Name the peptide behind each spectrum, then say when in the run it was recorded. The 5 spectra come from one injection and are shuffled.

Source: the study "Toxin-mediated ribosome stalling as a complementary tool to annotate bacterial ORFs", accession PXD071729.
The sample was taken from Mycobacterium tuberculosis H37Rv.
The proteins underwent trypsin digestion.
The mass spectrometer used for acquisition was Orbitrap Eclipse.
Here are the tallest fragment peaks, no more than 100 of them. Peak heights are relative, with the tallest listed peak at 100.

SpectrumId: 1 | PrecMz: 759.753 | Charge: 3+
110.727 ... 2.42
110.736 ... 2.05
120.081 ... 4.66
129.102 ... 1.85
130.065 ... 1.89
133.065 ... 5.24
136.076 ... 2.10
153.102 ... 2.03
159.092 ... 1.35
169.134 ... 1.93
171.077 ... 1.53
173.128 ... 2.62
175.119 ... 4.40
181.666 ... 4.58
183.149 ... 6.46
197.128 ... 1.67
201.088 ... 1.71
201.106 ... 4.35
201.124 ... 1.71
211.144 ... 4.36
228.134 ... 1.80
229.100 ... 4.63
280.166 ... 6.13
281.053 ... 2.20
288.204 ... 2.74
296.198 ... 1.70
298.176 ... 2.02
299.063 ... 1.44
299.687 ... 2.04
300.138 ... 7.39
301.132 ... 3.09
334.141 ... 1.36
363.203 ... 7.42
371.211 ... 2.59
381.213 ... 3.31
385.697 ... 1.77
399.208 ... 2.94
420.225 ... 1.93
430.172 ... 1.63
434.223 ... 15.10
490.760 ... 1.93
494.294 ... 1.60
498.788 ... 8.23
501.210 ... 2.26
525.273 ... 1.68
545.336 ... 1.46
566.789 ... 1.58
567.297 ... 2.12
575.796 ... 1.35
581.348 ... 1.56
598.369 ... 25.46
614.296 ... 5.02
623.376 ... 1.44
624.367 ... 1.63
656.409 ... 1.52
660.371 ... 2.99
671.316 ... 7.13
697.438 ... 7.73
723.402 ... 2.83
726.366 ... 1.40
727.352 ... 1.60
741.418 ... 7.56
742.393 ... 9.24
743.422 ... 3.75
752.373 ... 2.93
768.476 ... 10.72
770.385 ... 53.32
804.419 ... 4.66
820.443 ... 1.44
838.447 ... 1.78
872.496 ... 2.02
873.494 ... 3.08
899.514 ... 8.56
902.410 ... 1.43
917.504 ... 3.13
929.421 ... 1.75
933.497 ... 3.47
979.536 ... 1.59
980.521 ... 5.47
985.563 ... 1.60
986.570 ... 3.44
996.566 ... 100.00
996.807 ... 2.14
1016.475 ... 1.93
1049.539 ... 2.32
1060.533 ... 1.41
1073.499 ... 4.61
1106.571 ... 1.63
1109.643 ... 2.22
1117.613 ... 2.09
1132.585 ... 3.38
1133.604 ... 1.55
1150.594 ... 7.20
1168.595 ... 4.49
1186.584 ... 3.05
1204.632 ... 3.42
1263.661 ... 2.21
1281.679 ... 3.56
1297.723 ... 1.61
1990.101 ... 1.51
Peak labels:
| m/z | ion |
|---|---|
| 175.119 | y1 +R |
| 288.204 | y2 +L |
| 598.369 | y5 +PVN |
| 299.687 | y5^2 |
| 697.438 | y6 +V |
| 768.476 | y7 +A |
| 899.514 | y8 +M |
| 996.566 | y9 +P |
| 498.788 | y9^2 |
| 1109.643 | y10 +L |
| 1297.723 | y12 +ST |
| 301.132 | b2 +YH |
| 430.172 | b3 +E |
| 501.210 | b4 +A |
| 614.296 | b5 +L |
| 671.316 | b6 +G |
| 770.385 | b7 +V |
| 385.697 | b7^2 |
| 434.223 | b8^2 +P |
| 980.521 | b9 +I |
| 490.760 | b9^2 |
| 1168.595 | b11 +ST |
| 1281.679 | b12 +L |
| 581.348 | y5-NH3 |
| 979.536 | y9-NH3 |
| 752.373 | b7-H2O |
| 1049.539 | b10-H2O |
| 525.273 | b10-H2O^2 |
| 1150.594 | b11-H2O |
| 575.796 | b11-H2O^2 |
| 742.393 | a7 |
| 169.134 | int(VP-CO) |
| 173.128 | int(IS-CO) |
| 183.149 | int(PI-CO) |
| 197.128 | int(VP) |
| 201.088 | int(EA) |
| 201.106 | int(PM-CO) |
| 201.124 | int(IS) |
| 211.144 | int(PI) |
| 228.134 | int(NL) |
| 229.100 | int(PM) |
| 280.166 | int(PIS-H2O) |
| 296.198 | int(VPV) |
| 298.176 | int(PIS) |
| 300.138 | int(PMA) |
| 399.208 | int(PMAV) |
| 136.076 | Y immonium |
Proposed peptides:
  YHEALGVPISTLPMAVPVNLR, 0.99
Retention time: 105.2 min

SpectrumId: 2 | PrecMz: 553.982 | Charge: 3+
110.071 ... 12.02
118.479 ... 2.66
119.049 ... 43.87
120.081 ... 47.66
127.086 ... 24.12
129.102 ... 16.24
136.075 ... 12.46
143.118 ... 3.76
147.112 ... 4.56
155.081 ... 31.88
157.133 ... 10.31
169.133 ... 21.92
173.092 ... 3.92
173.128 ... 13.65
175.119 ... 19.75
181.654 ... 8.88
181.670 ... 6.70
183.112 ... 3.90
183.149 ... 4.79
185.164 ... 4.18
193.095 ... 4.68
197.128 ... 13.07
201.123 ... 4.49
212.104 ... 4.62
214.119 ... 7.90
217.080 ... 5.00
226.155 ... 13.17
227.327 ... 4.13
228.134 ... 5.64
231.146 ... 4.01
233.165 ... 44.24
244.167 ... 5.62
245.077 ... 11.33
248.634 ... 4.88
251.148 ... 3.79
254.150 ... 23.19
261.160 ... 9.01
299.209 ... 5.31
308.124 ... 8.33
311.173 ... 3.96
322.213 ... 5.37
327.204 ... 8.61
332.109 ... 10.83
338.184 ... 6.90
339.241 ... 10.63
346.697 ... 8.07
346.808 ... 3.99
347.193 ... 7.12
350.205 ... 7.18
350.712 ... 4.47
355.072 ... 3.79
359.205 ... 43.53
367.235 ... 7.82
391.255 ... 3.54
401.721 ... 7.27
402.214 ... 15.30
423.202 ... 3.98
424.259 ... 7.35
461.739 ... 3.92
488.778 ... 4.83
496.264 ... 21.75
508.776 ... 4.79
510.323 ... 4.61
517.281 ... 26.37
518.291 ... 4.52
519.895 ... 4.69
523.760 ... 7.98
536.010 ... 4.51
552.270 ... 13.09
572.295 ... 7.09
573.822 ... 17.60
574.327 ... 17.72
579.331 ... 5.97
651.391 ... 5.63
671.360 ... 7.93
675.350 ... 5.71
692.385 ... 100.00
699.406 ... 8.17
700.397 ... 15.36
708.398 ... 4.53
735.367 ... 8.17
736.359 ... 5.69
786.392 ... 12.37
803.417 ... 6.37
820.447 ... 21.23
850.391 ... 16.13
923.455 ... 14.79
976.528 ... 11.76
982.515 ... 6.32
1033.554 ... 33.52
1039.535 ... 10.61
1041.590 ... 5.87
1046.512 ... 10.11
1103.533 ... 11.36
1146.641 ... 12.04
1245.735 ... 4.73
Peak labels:
| m/z | ion |
|---|---|
| 175.119 | y1 +R |
| 359.205 | y3 +PS |
| 496.264 | y4 +H |
| 248.634 | y4^2 |
| 692.385 | y6 +PV |
| 346.697 | y6^2 |
| 820.447 | y7 +Q |
| 976.528 | y9 +GV |
| 1033.554 | y10 +G |
| 517.281 | y10^2 |
| 1146.641 | y11 +L |
| 573.822 | y11^2 |
| 700.397 | y14^2 +GPV |
| 261.160 | b2 +FL |
| 338.184 | y6-NH3^2 |
| 803.417 | y7-NH3 |
| 401.721 | y7-H2O^2 |
| 402.214 | y7-NH3^2 |
| 233.165 | a2 |
| 127.086 | int(GP-CO) |
| 155.081 | int(GP) |
| 169.133 | int(PV-CO) |
| 197.128 | int(PV) |
| 214.119 | int(GGV) |
| 228.134 | int(VQ) |
| 254.150 | int(GPV) |
| 327.204 | int(VLGG) |
| 367.235 | int(LGPV) |
| 424.259 | int(VQPV) |
| 110.071 | H immonium |
| 120.081 | F immonium |
| 574.327 | y11^2 isotope |
Proposed peptides:
  FLGPVLGGVQPVHPSR, 0.99
Retention time: 83.8 min

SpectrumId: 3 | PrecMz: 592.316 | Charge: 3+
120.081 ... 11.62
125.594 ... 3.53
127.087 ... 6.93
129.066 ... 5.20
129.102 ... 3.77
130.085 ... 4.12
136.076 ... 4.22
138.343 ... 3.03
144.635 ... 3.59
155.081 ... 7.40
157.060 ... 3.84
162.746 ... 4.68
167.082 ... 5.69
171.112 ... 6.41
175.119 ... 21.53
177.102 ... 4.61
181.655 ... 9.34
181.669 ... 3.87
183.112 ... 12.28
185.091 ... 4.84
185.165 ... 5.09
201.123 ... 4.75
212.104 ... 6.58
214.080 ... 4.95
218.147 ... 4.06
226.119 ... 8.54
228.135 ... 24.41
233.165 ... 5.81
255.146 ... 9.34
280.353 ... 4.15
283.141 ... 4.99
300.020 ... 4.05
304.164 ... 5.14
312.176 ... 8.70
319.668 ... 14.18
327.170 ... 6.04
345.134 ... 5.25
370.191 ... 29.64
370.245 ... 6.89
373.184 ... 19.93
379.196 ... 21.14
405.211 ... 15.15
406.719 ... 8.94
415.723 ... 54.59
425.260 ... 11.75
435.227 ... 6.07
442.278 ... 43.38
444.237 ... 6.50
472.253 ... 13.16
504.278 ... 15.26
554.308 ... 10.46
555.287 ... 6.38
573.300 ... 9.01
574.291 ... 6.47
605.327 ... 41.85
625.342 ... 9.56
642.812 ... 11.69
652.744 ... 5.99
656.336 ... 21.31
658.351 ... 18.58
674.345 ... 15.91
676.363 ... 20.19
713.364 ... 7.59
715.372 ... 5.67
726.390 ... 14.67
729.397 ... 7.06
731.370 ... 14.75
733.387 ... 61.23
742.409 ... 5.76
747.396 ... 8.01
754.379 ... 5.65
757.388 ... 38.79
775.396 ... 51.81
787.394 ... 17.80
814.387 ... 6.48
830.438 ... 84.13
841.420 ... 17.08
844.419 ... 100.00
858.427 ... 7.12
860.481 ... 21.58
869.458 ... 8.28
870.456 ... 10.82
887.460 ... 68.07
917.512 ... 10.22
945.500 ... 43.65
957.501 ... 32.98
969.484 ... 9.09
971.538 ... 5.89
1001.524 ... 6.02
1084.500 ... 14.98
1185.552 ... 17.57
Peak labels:
| m/z | ion |
|---|---|
| 175.119 | y1 +R |
| 304.164 | y2 +E |
| 405.211 | y3 +T |
| 504.278 | y4 +V |
| 605.327 | y5 +T |
| 676.363 | y6 +A |
| 733.387 | y7 +G |
| 830.438 | y8 +P |
| 415.723 | y8^2 |
| 887.460 | y9 +G |
| 444.237 | y9^2 |
| 373.184 | b3 +RTD |
| 472.253 | b4 +V |
| 573.300 | b5 +T |
| 674.345 | b6 +T |
| 775.396 | b7 +T |
| 945.500 | b9 +LG |
| 658.351 | y6-H2O |
| 715.372 | y7-H2O |
| 406.719 | y8-H2O^2 |
| 435.227 | y9-H2O^2 |
| 555.287 | b5-H2O |
| 656.336 | b6-H2O |
| 757.388 | b7-H2O |
| 379.196 | b7-H2O^2 |
| 917.512 | a9 |
| 127.087 | int(GP-CO) |
| 129.066 | int(GA) |
| 155.081 | int(GP) |
| 171.112 | int(LG) |
| 183.112 | int(VT-H2O) |
| 201.123 | int(VT) |
| 212.104 | int(GPG) |
| 226.119 | int(PGA) |
| 283.141 | int(GPGA) |
Proposed peptides:
  RTDVTTTLGPGATVTER, 0.99
Apparently also in the isolation window: GGSSGFVTDQDTAELHR, 3+, precursor 592.94. Ions: y2 312.176, y3 425.260, y4 554.308, y5 625.342, y6 726.390, y7 841.420, y8 969.484, y9 1084.500, y10 1185.552
Retention time: 55.4 min

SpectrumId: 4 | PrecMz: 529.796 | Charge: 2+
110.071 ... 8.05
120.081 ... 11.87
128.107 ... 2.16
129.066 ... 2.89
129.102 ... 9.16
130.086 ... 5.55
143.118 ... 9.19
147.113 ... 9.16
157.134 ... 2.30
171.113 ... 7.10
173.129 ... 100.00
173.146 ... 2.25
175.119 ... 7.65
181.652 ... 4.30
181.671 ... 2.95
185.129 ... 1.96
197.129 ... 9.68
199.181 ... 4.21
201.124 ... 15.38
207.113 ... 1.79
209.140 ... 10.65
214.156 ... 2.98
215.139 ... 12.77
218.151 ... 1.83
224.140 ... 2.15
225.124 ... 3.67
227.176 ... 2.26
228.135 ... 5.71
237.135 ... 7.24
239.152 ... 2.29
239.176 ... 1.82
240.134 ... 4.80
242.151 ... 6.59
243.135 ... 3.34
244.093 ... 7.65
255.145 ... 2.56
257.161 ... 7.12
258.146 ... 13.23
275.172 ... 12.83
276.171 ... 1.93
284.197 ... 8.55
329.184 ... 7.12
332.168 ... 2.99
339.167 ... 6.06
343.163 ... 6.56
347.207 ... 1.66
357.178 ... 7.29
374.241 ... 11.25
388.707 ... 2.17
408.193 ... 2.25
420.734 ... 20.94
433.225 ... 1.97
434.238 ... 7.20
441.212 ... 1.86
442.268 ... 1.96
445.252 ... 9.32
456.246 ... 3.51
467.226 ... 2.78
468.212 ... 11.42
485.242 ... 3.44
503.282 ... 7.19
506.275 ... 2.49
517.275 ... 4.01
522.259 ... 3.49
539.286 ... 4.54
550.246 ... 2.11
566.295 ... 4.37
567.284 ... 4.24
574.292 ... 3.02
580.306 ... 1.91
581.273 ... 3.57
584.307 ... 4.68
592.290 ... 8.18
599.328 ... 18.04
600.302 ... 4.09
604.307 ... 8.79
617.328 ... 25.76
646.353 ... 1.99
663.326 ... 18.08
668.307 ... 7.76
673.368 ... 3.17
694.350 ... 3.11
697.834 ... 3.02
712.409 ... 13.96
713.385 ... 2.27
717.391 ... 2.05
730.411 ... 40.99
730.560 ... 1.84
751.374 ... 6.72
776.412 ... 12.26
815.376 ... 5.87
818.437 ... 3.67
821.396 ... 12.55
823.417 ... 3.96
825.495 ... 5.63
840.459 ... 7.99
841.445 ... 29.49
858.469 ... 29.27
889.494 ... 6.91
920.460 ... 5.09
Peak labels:
| m/z | ion |
|---|---|
| 147.113 | y1 +K |
| 275.172 | y2 +Q |
| 374.241 | y3 +V |
| 503.282 | y4 +E |
| 617.328 | y5 +N |
| 730.411 | y6 +L |
| 858.469 | y7 +Q |
| 201.124 | b2 +SL |
| 329.184 | b3 +Q |
| 442.268 | b4 +L |
| 129.102 | y1-H2O |
| 130.086 | y1-NH3 |
| 257.161 | y2-H2O |
| 258.146 | y2-NH3 |
| 600.302 | y5-NH3 |
| 713.385 | y6-NH3 |
| 840.459 | y7-H2O |
| 841.445 | y7-NH3 |
| 420.734 | y7-H2O^2 |
| 539.286 | b5-NH3 |
| 173.129 | a2 |
| 214.156 | int(LQ-CO) |
| 228.135 | int(LN) |
| 242.151 | int(LQ) |
| 244.093 | int(NE) |
| 339.167 | int(LNE-H2O) |
| 343.163 | int(NEV) |
| 357.178 | int(LNE) |
| 456.246 | int(LNEV) |
Proposed peptides:
  SLQLNEVQK, 0.99
Apparently also in the isolation window: AVILAM[+15.9949]GAAAR, 2+, precursor 530.30. Ions: b2 171.113, y1 175.119, b3 284.197, y5 445.252, y6 592.290, y7 663.326, y8 776.412, y9 889.494
Retention time: 49.7 min

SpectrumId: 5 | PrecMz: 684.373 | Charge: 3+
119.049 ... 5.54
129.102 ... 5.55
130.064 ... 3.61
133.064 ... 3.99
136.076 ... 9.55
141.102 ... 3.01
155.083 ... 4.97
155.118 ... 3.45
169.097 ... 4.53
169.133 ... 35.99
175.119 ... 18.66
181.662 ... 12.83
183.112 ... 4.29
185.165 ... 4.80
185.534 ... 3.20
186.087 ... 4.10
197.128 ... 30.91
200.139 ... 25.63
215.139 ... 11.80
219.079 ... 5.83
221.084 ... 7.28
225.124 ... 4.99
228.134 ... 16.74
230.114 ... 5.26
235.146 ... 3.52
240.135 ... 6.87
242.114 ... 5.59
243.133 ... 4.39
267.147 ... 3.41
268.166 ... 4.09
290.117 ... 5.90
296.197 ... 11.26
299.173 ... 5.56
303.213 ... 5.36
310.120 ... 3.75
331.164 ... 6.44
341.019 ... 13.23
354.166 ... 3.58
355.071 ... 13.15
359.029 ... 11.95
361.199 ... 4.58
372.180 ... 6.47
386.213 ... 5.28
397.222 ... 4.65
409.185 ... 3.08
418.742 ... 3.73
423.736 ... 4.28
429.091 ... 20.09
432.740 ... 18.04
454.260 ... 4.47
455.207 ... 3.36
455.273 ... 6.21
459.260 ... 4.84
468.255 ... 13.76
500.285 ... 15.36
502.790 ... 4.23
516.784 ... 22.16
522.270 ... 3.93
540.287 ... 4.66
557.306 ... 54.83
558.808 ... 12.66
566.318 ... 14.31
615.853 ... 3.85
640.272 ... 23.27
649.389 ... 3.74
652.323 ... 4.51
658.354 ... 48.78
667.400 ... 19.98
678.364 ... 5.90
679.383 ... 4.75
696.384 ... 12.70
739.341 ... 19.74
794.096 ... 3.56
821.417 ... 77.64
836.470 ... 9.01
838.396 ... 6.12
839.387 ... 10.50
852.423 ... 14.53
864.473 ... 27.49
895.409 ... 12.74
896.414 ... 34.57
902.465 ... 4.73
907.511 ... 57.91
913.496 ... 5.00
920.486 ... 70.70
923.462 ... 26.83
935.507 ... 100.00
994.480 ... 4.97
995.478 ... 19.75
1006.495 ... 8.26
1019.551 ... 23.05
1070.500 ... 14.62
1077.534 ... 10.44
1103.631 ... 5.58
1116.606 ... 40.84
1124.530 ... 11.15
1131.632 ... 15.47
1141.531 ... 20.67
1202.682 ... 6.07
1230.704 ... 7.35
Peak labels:
| m/z | ion |
|---|---|
| 175.119 | y1 +R |
| 500.285 | y4 +PLD |
| 557.306 | y5 +G |
| 658.354 | y6 +T |
| 821.417 | y7 +Y |
| 920.486 | y8 +V |
| 1019.551 | y9 +V |
| 1116.606 | y10 +P |
| 558.808 | y10^2 |
| 678.364 | y13^2 +PAA |
| 186.087 | b2 +GQ |
| 299.173 | b3 +L |
| 455.273 | b4 +R |
| 696.384 | b7 +PGS |
| 397.222 | b8^2 +P |
| 864.473 | b9 +A |
| 432.740 | b9^2 |
| 935.507 | b10 +A |
| 468.255 | b10^2 |
| 516.784 | b11^2 +P |
| 1131.632 | b12 +V |
| 566.318 | b12^2 |
| 1230.704 | b13 +V |
| 615.853 | b13^2 |
| 902.465 | y8-H2O |
| 423.736 | b9-H2O^2 |
| 907.511 | a10 |
| 1103.631 | a12 |
| 141.102 | int(PA-CO) |
| 155.083 | int(PG) |
| 169.097 | int(PA) |
| 169.133 | int(PV-CO) |
| 197.128 | int(PV) |
| 240.135 | int(PAA) |
| 242.114 | int(PGS) |
| 268.166 | int(APV) |
| 296.197 | int(PVV) |
| 459.260 | int(PVVY) |
| 136.076 | Y immonium |
Proposed peptides:
  GQLRPGSPAAPVVYTGPLDR, 0.99
Apparently also in the isolation window: NLAM[+15.9949]ALVGDHPGAS, 2+, precursor 684.83. Ions: b2 228.134, y4 331.164, y7 640.272, y8 739.341, y9 852.423, y10 923.462, y11 1070.500, y12 1141.531
Retention time: 73.9 min